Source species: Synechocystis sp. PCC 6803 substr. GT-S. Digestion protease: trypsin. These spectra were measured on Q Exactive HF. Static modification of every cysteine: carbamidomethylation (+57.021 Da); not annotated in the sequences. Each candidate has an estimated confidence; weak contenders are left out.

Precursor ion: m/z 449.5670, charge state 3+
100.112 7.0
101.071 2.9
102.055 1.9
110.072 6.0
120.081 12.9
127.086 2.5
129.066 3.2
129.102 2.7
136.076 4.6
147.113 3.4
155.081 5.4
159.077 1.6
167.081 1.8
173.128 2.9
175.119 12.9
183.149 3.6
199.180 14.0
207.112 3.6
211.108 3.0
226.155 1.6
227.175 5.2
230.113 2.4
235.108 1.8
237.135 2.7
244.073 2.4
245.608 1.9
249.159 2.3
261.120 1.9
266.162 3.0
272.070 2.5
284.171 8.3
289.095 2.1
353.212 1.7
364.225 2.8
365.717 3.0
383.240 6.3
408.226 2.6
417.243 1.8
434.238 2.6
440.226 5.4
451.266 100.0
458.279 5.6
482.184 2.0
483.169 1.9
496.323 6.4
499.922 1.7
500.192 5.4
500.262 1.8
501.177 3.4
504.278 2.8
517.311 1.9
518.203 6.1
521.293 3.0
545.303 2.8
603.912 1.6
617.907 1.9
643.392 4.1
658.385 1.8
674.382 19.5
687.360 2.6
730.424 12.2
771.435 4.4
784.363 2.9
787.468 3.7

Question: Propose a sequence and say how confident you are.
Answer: {"QCQTVSFIVHK": "secure"}

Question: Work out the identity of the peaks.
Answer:
a1	101.07
imm. H	110.07
imm. F	120.08
y1-H2O	129.10
y1	147.11
y2-H2O	266.16
b2-NH3	272.07
y2	284.17
b2	289.10
y6²⁺	365.72
y3	383.24
y4	496.32
b4-H2O	500.19
b4-NH3	501.18
b4	518.20
y9-NH3²⁺	521.29
y5	643.39
y6	730.42

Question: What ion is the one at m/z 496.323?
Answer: m/z: 496.323 | Ion: y4 | Description: the last 4 residues (IVHK), charge 1+

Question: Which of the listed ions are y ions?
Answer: y1, y2, y3, y4, y5 and y6.

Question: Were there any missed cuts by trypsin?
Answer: Zero.